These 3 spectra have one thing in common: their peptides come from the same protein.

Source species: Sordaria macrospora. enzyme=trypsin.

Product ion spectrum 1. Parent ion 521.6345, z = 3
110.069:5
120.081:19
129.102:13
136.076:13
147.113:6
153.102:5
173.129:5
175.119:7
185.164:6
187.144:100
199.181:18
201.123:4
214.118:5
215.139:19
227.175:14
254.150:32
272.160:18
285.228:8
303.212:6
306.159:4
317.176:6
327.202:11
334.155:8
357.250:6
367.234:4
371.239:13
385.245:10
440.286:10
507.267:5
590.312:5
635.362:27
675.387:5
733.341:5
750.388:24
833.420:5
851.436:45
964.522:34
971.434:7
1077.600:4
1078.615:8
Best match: TLGTLIITN[Deamidated]GQFRK (very high, 98%)
Matched peaks: 187.144 (a2); 851.436 (y7); 964.522 (y8); 254.150 (b3-18); 635.362 (y5); 750.388 (y6); 120.081 (F immonium); 215.139 (b2); 272.160 (b3); 199.181 (internal-LI-28); 227.175 (internal-LI); 129.102 (y1-18); 385.245 (internal-LGTL); 147.113 (y1); 303.212 (y2); 833.420 (y7-18); 1077.600 (y9)

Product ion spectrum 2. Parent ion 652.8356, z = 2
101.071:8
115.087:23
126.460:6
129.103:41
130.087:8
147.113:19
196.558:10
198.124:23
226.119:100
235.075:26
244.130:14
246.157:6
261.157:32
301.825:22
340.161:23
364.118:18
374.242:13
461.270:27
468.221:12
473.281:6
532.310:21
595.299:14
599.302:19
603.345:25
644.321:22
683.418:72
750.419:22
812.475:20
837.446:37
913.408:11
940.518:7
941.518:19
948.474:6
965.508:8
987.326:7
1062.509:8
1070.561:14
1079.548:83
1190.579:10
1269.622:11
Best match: PQNQSFAASLNK (very high, 99%)
Matched peaks: 226.119 (b2); 1079.548 (y10); 129.103 (y1-18); 837.446 (y8); 261.157 (y2); 461.270 (y4); 603.345 (y6); 198.124 (a2); 340.161 (b3); 750.419 (y7); 644.321 (parent-17^2); 532.310 (y5); 147.113 (y1); 244.130 (y2-17); 595.299 (y11-18^2); 374.242 (y3); 468.221 (b4); 913.408 (b9-18); 1190.579 (y11-17); 130.087 (y1-17); 101.071 (Q immonium); 1062.509 (y10-17); 965.508 (y9); 948.474 (y9-17)

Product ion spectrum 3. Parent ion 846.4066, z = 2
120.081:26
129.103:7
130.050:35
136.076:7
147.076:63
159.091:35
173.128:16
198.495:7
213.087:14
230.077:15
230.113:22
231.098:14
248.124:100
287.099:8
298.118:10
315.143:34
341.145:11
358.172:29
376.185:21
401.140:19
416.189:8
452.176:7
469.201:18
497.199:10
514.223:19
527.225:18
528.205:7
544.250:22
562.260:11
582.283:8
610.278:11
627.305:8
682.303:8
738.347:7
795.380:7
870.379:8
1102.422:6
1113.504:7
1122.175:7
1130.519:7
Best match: NDGNLLQDFIWQTQ (very high, 99%)
Matched peaks: 248.124 (y2); 147.076 (y1); 130.050 (y1-17); 159.091 (W immonium); 315.143 (internal-WQ); 358.172 (y3-18); 120.081 (F immonium); 544.250 (y4-18); 230.113 (y2-18); 376.185 (y3); 514.223 (b5); 401.140 (b4); 230.077 (b2); 231.098 (y2-17); 610.278 (b6-17); 562.260 (y4); 497.199 (b5-17); 870.379 (b8); 627.305 (b6); 416.189 (internal-WQT); 287.099 (b3); 1113.504 (b10-17); 738.347 (b7-17)

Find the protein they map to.
DNA ligase (SMACR_00082, A0A8S8ZKB7).